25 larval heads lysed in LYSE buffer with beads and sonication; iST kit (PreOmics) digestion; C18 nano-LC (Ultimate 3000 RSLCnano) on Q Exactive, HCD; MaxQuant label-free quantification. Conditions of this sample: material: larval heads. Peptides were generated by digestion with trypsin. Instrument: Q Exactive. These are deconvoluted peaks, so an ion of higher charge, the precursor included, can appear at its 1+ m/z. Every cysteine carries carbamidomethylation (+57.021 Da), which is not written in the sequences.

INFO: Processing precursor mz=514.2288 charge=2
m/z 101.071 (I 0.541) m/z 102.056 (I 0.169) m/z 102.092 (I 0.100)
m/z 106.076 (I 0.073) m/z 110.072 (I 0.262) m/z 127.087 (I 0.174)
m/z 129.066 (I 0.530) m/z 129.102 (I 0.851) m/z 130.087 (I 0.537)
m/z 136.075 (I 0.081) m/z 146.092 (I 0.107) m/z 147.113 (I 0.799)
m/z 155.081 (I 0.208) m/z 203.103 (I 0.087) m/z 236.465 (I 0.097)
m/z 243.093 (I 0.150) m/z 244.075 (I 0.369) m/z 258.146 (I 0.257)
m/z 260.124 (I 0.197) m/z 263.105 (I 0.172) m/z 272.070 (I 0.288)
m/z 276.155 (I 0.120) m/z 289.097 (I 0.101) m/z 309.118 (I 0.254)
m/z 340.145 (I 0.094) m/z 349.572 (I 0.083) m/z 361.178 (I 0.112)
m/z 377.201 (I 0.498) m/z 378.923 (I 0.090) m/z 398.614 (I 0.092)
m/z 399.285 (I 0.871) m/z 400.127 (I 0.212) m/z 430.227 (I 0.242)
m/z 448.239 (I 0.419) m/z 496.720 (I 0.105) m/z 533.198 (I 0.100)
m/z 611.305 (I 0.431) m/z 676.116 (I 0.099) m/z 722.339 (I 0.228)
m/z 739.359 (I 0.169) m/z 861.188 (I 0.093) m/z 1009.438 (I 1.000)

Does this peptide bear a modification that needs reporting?
No reportable modification.

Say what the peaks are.
101.071 (a1), 102.056 (imm. E), 129.102 (y1-H2O), 130.087 (y1-NH3), 136.075 (imm. Y), 147.113 (y1), 258.146 (y2-H2O), 272.070 (b2-NH3), 276.155 (y2), 289.097 (b2), 361.178 (y6-H2O++), 377.201 (y3), 400.127 (b3-NH3), 430.227 (y4-H2O), 448.239 (y4), 611.305 (y5), 722.339 (y6-NH3), 739.359 (y6)

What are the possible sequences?
#1 QCQYATEK [0.99]

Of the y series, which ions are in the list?
y1, y2, y3, y4, y5 and y6.

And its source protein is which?
Fructose-bisphosphate aldolase B (aldob, Q8JH71), residues 201 to 208.

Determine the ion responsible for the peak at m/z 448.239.
At m/z 448.239: y4, corresponding to the last 4 residues (ATEK), charge 1+.

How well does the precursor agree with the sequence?
Referenced to the computed m/z of 514.2293, the error is -1.0 ppm.